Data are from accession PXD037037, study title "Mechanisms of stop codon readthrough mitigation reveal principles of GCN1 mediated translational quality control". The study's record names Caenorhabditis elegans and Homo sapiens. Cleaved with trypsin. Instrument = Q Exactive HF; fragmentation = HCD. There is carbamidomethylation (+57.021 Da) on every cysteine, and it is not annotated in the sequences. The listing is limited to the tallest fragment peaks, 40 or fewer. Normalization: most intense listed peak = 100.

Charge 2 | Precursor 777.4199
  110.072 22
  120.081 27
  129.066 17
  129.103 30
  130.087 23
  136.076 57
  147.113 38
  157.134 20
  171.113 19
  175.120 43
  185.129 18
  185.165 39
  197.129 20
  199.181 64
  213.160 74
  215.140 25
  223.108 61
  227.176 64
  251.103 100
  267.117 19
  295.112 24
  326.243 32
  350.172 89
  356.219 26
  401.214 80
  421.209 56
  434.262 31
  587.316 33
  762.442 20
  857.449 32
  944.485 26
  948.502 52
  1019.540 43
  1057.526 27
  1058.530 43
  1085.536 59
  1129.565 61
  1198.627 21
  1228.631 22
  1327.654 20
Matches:
1. LLEIGNNNVSVPER, 0.90
Modified residues: none; Share of listed intensity explained: 26%; Bonds covered: 6 of 13; Protein match: Cell death protein 4 (ced-4, P30429); Protein positions: 484-497; Precursor neutral mass: 1552.825 Da; Residues the ladder does not order: G5-V9, S10-V11, P12-E13
Annotation:
| m/z | ion |
|---|---|
| 175.120 | y(1) |
| 401.214 | y(3) |
| 587.316 | y(5) |
| 1085.536 | y(10) |
| 1198.627 | y(11) |
| 1327.654 | y(12) |
| 227.176 | b(2) |
| 356.219 | b(3) |
| 199.181 | a(2) |
Likely interfering peptide: SYVAIAGEGSAITSVK (2+), giving y(1) 147.113, b(2) 251.103, b(3) 350.172, b(4) 421.209, y(4) 434.262, y(8) 762.442, y(10) 948.502, y(11) 1019.540